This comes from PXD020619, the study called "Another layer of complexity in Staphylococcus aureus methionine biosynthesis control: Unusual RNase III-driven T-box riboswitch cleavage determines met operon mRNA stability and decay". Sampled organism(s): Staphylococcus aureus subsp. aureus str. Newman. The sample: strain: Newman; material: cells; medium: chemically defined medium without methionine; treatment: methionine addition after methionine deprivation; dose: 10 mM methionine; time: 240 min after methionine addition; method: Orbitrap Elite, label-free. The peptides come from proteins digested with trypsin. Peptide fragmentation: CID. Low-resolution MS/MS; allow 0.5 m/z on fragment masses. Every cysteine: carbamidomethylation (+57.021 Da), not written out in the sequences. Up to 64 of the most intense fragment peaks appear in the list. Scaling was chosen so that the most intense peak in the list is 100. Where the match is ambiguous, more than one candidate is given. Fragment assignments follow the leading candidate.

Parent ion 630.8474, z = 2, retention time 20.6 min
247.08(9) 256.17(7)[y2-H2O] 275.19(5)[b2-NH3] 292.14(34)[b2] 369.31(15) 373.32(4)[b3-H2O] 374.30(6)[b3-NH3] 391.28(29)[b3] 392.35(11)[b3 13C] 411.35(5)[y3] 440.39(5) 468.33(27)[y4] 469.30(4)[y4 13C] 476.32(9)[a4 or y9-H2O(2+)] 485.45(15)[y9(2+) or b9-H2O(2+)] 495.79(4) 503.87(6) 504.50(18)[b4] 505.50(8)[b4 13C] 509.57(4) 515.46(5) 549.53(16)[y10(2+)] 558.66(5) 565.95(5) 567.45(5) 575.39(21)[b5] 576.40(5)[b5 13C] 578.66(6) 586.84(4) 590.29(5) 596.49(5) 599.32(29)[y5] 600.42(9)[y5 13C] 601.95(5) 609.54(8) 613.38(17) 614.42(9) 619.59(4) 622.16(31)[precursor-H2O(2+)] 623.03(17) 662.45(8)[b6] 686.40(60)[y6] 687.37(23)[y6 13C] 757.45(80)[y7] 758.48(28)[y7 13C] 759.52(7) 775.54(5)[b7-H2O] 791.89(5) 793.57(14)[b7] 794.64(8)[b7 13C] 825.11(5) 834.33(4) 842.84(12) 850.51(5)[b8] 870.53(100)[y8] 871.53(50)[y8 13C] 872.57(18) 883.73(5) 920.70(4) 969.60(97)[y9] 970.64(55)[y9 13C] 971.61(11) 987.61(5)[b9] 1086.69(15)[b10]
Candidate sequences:
#1 YKVIASMGHVR, very high
Modifications: none
Formula: C56H93N17O14S
Error: -0.5 ppm
Matched intensity: 80%
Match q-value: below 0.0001
Observed mass: 1259.680 Da
Order taken from the database: none